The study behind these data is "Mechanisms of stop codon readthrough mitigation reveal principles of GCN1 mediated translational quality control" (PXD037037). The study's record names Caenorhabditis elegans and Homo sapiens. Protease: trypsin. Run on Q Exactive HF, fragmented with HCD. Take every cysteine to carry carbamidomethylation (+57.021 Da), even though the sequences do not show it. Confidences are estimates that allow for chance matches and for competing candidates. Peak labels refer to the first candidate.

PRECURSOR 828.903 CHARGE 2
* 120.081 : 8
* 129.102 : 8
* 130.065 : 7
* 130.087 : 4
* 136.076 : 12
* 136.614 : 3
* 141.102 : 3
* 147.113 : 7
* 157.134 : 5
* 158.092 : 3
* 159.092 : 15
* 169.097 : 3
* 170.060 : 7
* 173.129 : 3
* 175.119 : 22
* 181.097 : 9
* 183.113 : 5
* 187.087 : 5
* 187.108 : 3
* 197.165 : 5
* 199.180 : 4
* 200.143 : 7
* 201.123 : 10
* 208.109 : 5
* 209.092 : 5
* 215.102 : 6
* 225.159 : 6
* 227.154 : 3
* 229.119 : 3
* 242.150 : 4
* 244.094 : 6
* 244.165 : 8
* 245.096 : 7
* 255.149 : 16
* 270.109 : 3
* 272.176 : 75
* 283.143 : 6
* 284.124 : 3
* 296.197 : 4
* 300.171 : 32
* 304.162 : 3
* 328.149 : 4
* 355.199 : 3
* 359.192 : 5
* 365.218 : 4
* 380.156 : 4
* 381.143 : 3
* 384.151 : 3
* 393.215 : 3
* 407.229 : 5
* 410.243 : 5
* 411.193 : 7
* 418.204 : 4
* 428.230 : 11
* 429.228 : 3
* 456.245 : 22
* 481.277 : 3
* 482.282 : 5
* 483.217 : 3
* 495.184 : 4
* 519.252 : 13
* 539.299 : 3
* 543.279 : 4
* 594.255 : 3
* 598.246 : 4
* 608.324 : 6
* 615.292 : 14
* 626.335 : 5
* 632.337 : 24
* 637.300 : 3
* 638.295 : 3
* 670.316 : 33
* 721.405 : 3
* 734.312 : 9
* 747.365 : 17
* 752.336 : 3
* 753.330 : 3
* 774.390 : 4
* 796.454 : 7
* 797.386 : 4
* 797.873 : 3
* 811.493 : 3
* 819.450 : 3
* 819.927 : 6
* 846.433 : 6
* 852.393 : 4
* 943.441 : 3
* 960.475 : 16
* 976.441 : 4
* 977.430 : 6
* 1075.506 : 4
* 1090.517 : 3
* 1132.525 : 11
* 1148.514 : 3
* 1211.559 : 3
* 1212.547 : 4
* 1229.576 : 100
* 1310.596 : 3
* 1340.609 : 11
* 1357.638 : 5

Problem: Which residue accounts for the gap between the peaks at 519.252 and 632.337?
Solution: That is a gap of 113.085, so it matches leucine or isoleucine (L/I) (residue mass 113.084).

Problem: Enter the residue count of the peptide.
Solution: The peptide has 14 residues.

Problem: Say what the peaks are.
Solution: 175.119 (y1) | 304.162 (y2) | 418.204 (y3) | 519.252 (y4) | 632.337 (y5) | 747.365 (y6) | 846.433 (y7) | 960.475 (y8) | 1075.506 (y9) | 1132.525 (y10) | 1229.576 (y11) | 615.292 (y11++) | 1357.638 (y12) | 300.171 (b2) | 428.230 (b3) | 158.092 (y1-NH3) | 943.441 (y8-NH3) | 1211.559 (y11-H2O) | 1212.547 (y11-NH3) | 1340.609 (y12-NH3) | 670.316 (y12-H2O++) | 272.176 (a2) | 187.108 (internal VD-CO) | 201.123 (internal DI-CO) | 215.102 (internal VD) | 229.119 (internal DI) | 242.150 (internal IQ) | 244.094 (internal NE) | 270.109 (internal PGD) | 283.143 (internal QPG) | 384.151 (internal PGDN) | 483.217 (internal PGDNV) | 598.246 (internal PGDNVD) | 159.092 (W immonium)

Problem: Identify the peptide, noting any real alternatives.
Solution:
* WIQPGDNVDITNER 0.99